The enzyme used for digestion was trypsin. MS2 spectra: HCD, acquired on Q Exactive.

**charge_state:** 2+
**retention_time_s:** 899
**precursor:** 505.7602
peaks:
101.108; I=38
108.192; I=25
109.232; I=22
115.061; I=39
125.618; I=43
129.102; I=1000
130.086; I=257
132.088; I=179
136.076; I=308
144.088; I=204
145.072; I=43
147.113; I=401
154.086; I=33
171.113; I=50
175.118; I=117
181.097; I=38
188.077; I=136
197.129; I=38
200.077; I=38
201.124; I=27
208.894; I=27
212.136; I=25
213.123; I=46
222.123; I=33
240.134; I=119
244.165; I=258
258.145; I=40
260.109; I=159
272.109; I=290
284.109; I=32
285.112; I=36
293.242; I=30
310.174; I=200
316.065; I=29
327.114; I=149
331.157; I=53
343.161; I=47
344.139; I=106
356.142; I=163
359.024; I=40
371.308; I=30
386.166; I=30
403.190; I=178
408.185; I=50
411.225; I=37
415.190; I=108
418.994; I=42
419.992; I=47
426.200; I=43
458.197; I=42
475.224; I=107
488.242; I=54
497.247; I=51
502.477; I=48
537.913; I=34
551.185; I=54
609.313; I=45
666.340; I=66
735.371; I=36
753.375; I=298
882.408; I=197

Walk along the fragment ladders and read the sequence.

For precursor m/z 505.7602 and charge 2+: neutral mass 1009.506 Da.

We read the y series from the C-terminus, starting from water plus a proton (19.018):
y1 147.113: +128.095 = K
y2 310.174: +163.061 = Y
y3 411.225: +101.051 = T
y5 609.313: +198.088 = a gap, perhaps P + T
y6 666.340: +57.027 = G
y7 753.375: +87.035 = S
y8 882.408: +129.033 = E
From the end of the y ladder to the whole peptide (MH+): 128.11 = K

Reading, N- to C-terminus: KESG<gap 198.088>TYK (unresolved stretches are given as masses).

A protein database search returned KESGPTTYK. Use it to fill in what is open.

- PT: calculated 198.100, observed 198.088
Total: 1009.508 Da calculated, 1009.506 Da from the precursor.

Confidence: 0.99
Fragment annotation: 147.113: y(1), 310.174: y(2), 411.225: y(3), 609.313: y(5), 666.340: y(6), 753.375: y(7), 882.408: y(8), 258.145: b(2), 129.102: y(1)-H2O, 130.086: y(1)-NH3, 735.371: y(7)-H2O, 240.134: b(2)-H2O, 101.108: a(1), 497.247: precursor-NH3++, 343.161: int SGPT, 136.076: Imm-Y